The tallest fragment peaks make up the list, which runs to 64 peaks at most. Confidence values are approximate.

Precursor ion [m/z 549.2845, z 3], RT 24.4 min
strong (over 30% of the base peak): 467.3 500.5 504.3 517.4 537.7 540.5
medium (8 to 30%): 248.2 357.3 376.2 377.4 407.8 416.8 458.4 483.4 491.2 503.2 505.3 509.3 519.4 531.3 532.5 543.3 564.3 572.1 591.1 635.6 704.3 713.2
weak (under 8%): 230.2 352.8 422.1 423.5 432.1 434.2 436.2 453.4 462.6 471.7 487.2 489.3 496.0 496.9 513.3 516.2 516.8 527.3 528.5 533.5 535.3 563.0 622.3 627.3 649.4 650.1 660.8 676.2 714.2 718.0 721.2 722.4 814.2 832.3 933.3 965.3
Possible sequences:
  [TMT6plex]-MTEIQTPENTPR	0.90
Theoretical neutral mass: 1644.8344 Da | Precursor mass error: -1.7 ppm | Explained intensity: 24% | Backbone bonds with an ion: 5 of 11 | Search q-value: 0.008 | Species: Homo sapiens | Order taken from the database: M1-E3, P7-E8, N9-R12
Ion assignments: y6++ = 357.3; y7++ = 407.8; b5++ = 416.8; b6-H2O++ = 458.4; b6++ = 467.3; y8++ = 471.7; y4 = 487.2; y9-H2O++ = 519.4; precursor-H2O+++ = 543.3; b3 = 591.1; b4 = 704.3; y6 = 713.2; y6 isotope = 714.2; b5 = 832.3; b6 = 933.3

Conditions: The sample was taken from Homo sapiens. Digested with trypsin. Fragmentation: CID. Low-resolution MS/MS; allow 0.5 m/z on fragment masses.